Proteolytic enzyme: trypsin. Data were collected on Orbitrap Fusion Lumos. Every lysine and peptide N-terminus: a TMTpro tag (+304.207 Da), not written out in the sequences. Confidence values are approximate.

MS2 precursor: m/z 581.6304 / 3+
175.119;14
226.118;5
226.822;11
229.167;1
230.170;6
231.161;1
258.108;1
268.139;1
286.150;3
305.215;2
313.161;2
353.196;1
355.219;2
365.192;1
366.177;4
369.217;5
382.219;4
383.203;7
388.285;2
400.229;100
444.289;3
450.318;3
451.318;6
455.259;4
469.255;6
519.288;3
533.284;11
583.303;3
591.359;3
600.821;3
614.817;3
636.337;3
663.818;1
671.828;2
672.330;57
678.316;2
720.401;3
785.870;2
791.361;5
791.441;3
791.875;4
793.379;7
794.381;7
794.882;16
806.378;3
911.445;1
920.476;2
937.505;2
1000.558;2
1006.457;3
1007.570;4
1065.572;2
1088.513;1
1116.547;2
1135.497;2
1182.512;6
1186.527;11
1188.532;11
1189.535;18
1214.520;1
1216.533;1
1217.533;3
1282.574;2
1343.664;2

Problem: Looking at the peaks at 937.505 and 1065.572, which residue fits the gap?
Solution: Measured gap 128.067 versus residue mass 128.059: a match to glutamine (Q).

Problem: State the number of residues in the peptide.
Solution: A total of 11 residues.

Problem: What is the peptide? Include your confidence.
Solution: RFEAEQYDPQR (99%)

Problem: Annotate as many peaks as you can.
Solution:
400.229 → y3
672.330 → b8++
175.119 → y1
533.284 → b6++
383.203 → y3-NH3
469.255 → b5++
226.118 → int(PQ)
369.217 → b3++
382.219 → y3-H2O
614.817 → b7++
806.378 → y6
720.401 → b3-NH3
1006.457 → y8
791.441 → b4-NH3
591.359 → b2-NH3
286.150 → y2-NH3
305.215 → cleaved tag
920.476 → b5-NH3
1065.572 → b6
1282.574 → y10
937.505 → b5
1343.664 → b8
678.316 → y5
1135.497 → y9
663.818 → b8-NH3++
258.108 → int(EQ)
231.161 → b1++

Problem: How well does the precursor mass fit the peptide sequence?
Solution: Calculation gives m/z 581.6309, hence an error of -0.8 ppm.

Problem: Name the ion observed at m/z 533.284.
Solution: m/z 533.284 corresponds to b6++, i.e. the first 6 residues (RFEAEQ), charge 2+.

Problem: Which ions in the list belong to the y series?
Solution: y1, y3, y5, y6, y8, y9 and y10.